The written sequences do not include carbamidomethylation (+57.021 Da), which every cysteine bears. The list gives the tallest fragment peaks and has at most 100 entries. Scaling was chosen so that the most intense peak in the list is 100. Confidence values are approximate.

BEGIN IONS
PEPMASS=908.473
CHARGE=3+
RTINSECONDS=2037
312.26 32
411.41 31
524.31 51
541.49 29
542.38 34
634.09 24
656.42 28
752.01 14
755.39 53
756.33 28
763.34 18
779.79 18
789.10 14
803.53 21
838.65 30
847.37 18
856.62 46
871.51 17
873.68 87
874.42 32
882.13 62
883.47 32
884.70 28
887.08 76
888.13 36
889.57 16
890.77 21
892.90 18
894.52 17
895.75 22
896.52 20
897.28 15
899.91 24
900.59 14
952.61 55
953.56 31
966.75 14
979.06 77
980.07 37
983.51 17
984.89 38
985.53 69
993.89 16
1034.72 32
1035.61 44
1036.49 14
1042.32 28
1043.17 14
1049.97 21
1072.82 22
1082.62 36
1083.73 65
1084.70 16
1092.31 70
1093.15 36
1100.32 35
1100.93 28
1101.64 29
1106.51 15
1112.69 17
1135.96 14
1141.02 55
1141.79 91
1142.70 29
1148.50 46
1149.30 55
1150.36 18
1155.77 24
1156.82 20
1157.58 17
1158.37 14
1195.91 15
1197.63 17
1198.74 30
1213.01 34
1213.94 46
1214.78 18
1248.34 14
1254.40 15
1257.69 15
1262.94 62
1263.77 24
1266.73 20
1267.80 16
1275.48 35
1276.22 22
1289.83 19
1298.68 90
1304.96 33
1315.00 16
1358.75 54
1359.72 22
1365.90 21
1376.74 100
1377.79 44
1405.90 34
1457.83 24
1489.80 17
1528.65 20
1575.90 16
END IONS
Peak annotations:
y2 312.26
y3 411.41
y4 524.31
b5 541.49
b12++ 634.09
b6 656.42
b7 755.39
b7 M+1 756.33
b14++ 763.34
y7 838.65
y8 895.75
y9 952.61
y9 M+1 953.56
b9 983.51
y18++ 984.89
y19++ 1034.72
b10 1082.62
y10 1083.73
y10 M+1 1084.70
y20++ 1092.31
b21++ 1100.93
b11 1195.91
y11 1198.74
y22++ 1213.01
y23++ 1262.94
b12 1266.73
b12 M+1 1267.80
b24++ 1275.48
y12 1358.75
y12 M+1 1359.72
b13 1365.90
y13 1457.83
y14 1528.65
First choice: KAVEIDVPMVIAVCDMGGNTVLVHR, probability 0.99
Bond coverage: 19 of 24; Protein match: DNA polymerase III subunit delta (B2M23_15980, A0AAC9QWA2); Position in protein: 21-45; Organism: Eubacterium limosum; Neutral mass: 2722.397 Da; Stretches of unproven order: K1-A2, E4-I5, P8-M9, N19-V21

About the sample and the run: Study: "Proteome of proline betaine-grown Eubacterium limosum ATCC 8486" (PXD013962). The biological source of the sample is Eubacterium limosum. Experimental condition: strain: ATCC 8486; material: cells; medium: defined medium with 50 mM proline betaine; treatment: growth substrate proline betaine. Protein digestion was performed with trypsin. For these measurements the instrument was Orbitrap Fusion. The fragment scans are low resolution (about ±0.5 m/z).